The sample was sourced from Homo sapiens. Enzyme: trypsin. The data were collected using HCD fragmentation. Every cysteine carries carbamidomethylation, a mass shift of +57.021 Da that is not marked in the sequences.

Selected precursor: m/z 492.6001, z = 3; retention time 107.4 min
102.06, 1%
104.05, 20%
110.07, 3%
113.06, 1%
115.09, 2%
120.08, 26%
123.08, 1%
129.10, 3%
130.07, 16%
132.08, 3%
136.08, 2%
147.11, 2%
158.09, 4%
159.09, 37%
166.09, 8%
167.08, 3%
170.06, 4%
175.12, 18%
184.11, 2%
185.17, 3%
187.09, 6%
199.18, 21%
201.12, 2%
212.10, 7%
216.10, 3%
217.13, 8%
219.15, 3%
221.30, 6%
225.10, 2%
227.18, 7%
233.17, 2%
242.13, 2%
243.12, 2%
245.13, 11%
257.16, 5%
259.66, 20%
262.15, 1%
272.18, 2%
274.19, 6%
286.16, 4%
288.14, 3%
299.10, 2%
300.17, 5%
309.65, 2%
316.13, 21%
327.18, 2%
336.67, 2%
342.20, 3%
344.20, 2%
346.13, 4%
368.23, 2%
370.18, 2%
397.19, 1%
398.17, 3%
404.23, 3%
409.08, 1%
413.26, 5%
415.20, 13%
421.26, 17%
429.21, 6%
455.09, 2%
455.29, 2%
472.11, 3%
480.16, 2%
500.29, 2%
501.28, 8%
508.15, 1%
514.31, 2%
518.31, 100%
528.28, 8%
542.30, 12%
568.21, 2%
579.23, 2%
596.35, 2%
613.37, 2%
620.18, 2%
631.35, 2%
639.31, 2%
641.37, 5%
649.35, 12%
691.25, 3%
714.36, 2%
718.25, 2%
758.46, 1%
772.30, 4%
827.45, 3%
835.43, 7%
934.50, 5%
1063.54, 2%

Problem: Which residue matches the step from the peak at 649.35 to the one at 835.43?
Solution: The two peaks differ by 186.08; this matches tryptophan (W), residue mass 186.08.

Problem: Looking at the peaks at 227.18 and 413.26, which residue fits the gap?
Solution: Taking the difference yields 186.08, in agreement with tryptophan (W), residue mass 186.08.

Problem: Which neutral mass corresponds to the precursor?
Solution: (m/z − 1.00728) × 3 = 1474.778 Da.

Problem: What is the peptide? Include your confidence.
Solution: LIWEVWMPFVR
Estimated probability: 0.99

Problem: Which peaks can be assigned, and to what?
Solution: 175.12 y1; 274.19 y2; 421.26 y3; 518.31 y4; 259.66 y4^2; 649.35 y5; 835.43 y6; 934.50 y7; 1063.54 y8; 227.18 b2; 413.26 b3; 542.30 b4; 641.37 b5; 827.45 b6; 158.09 y1-NH3; 257.16 y2-NH3; 404.23 y3-NH3; 501.28 y4-NH3; 199.18 a2; 514.31 a4; 613.37 a5; 217.13 int PF-CO; 245.13 int PF; 272.18 int IW-CO; 286.16 int VW; 288.14 int WE-CO; 300.17 int IW; 316.13 int WE; 344.20 int PFV; 397.19 int WEV-H2O; 415.20 int WEV; 429.21 int IWE; 528.28 int IWEV; 102.06 imm(E); 104.05 imm(M); 120.08 imm(F); 159.09 imm(W)